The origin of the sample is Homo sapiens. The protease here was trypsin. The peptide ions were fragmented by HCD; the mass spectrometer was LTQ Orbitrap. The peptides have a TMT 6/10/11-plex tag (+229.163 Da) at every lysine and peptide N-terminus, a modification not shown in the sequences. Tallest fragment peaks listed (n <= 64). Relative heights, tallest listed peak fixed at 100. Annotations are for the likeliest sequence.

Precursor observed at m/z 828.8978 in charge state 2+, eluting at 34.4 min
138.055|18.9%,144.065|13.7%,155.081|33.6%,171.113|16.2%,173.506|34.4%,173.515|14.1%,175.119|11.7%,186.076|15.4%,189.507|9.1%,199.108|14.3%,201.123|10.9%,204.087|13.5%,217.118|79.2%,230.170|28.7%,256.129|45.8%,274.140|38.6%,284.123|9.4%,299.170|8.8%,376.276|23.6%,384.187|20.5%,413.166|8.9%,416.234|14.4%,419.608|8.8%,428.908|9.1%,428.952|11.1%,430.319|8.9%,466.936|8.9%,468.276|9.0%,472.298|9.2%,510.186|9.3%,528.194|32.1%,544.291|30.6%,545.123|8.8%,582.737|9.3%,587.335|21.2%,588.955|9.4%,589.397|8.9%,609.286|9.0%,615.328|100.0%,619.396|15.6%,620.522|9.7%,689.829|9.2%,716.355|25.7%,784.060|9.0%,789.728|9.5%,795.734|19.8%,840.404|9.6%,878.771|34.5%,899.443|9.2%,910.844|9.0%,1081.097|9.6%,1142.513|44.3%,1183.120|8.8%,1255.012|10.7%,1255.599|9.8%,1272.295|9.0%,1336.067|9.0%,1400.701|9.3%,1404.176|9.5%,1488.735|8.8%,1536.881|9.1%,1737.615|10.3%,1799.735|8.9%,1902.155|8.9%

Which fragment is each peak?
217.118,y(2)
274.140,y(3)
416.234,b(2)
544.291,b(4)
615.328,b(5)
1142.513,b(10)
1255.599,b(11)
199.108,y(2)-H2O
256.129,y(3)-H2O
384.187,y(4)-H2O
587.335,a(5)
284.123,int PGE
299.170,int IQG
413.166,int PGEE
528.194,int PGEED
230.170,cleaved tag

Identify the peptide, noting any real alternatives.
GEAGAPGEEDIQGPT
How sure: high

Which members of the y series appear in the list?
y2 and y3.

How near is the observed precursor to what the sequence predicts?
Calc. m/z 828.8994, error -1.9 ppm.

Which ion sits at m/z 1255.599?
The peak at m/z 1255.599 is the ion b(11), which here means the first 11 residues (GEAGAPGEEDI), charge 1+.